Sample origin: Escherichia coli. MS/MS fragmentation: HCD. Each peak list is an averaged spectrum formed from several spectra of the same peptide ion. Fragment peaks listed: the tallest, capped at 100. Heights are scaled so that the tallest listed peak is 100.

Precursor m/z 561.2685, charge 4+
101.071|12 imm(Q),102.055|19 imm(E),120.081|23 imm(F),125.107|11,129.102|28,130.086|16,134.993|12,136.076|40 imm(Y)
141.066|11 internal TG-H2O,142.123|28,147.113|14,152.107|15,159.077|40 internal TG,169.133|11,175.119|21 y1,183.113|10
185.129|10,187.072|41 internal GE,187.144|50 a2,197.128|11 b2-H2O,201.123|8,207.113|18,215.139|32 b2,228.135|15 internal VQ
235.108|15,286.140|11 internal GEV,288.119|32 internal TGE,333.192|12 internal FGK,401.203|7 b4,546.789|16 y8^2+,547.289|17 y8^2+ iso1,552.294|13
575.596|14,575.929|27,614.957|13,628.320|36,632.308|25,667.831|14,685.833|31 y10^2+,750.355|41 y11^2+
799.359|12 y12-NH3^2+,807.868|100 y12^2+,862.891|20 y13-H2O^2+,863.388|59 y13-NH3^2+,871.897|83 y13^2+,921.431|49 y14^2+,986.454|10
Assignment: LTGEVQDEDYWRNFGKER
How sure: 90%
Alternatives: n/a
Mods: none | Elemental formula: C98H144N28O33